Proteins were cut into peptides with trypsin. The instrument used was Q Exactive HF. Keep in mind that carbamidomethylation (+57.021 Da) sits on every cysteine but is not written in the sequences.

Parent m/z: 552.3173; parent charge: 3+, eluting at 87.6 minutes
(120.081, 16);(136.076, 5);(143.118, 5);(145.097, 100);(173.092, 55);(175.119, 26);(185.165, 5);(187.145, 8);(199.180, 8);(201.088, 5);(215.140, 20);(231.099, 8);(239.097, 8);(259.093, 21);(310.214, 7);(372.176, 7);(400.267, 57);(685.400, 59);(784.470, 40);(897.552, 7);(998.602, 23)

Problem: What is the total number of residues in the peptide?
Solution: The peptide has 15 residues.

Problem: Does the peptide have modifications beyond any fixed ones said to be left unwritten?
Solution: No modification to report.

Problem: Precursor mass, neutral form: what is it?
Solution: M = (m/z − 1.00728) × 3 = 1653.930 Da.

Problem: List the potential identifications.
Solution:
* TAEELLTLVGLDPKR | firm

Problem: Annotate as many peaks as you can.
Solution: a2 (145.097); y6 (685.400); y3 (400.267); b2 (173.092); y7 (784.470); y1 (175.119); y9 (998.602); int(EE) (259.093); int(LT) (215.140); int(EE-CO) (231.099); int(LT-CO) (187.145); int(EEL) (372.176); y8 (897.552); int(AE) (201.088)

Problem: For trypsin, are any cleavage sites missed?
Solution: Number missed: 1, directly after K14.

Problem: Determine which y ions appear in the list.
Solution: y1, y3, y6, y7, y8 and y9.